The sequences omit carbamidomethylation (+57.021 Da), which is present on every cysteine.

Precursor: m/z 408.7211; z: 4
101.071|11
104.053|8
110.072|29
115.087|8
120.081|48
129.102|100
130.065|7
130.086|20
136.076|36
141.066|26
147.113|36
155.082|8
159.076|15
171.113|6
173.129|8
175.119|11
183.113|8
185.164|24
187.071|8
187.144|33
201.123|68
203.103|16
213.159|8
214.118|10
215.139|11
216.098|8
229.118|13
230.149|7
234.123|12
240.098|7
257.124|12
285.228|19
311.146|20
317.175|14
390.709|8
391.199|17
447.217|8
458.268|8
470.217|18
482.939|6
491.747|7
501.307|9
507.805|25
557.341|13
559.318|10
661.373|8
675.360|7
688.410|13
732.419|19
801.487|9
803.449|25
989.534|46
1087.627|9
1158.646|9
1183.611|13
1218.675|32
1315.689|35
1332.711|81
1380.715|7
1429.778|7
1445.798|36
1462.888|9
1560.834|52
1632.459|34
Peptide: ADINTKWAATRWAK, 99%
Chemical formula: C74H114N22O20; Matched intensity: 47%; Observed mass: 1630.855 Da; Order not fixed by the main ion series: T10-A13
Peak labels: 129.102 y1-H2O, 130.086 y1-NH3, 147.113 y1, 159.076 a2, 187.071 b2, 201.123 y2-NH3, 559.318 y9(2+), 661.373 y5, 732.419 y6, 803.449 y7, 989.534 y8, 1218.675 y10, 1315.689 y11-NH3, 1332.711 y11, 1445.798 y12, 1560.834 y13

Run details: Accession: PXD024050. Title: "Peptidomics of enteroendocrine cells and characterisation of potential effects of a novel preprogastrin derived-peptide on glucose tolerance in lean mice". The sample was taken from Mus musculus. The enzyme used for digestion was trypsin. The peptides were measured on Q Exactive.